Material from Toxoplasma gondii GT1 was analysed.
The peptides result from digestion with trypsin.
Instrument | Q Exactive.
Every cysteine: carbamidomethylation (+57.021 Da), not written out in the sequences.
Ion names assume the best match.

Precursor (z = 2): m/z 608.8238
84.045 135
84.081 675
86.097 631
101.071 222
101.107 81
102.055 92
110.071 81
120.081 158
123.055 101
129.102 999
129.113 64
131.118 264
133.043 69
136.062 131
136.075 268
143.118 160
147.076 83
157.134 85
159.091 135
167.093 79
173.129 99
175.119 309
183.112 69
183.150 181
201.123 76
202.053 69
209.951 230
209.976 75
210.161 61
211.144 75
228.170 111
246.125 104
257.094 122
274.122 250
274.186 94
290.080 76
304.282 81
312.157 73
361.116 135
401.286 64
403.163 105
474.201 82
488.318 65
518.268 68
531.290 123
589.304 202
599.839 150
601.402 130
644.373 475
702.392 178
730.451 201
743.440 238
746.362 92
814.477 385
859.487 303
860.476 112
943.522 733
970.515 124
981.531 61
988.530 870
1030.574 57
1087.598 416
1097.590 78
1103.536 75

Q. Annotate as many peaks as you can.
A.
175.119	y1
274.186	y2
531.290	y4
644.373	y5
743.440	y6
814.477	y7
943.522	y8
1103.536	y9
274.122	b2
403.163	b3
474.201	b4
246.125	a2
361.116	int. CEA
84.045	E-H2O immonium
86.097	L/I immonium
101.071	Q immonium
102.055	E immonium
129.113	R immonium
133.043	C(cam) immonium

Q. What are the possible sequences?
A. LCEAVIQEVR
Estimated confidence: 99%
Looks chimeric with: KVEEELSLLR, 2+, precursor 608.35. Ions: b2 228.170, y3 401.286, y4 488.318, y5 601.402, y7 859.487, y8 988.530, y9 1087.598